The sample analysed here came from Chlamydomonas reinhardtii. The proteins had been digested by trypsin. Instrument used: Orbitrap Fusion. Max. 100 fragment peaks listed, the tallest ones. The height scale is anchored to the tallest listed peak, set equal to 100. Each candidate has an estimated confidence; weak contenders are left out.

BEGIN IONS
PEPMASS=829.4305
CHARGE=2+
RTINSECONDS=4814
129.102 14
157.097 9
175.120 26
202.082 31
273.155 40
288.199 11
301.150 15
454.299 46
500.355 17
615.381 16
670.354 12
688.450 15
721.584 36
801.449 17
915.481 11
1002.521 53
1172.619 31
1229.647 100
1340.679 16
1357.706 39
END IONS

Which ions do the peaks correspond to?
- int. GV-CO, 129.102
- int. GV, 157.097
- y1, 175.120
- b3, 202.082
- a4, 273.155
- y2, 288.199
- b4, 301.150
- y4, 500.355
- y5, 615.381
- y13-H2O++, 670.354
- y7, 801.449
- y8, 915.481
- y9, 1002.521
- y11, 1172.619
- y12, 1229.647
- y13-NH3, 1340.679
- y13, 1357.706

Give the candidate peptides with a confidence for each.
SGGVQGGLSNGEDIVIR (firm)

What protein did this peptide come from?
Chorismate synthase (CHLRE_03g145747v5, A0A2K3DVB7), residues 310 to 326.

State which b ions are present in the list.
b3 and b4.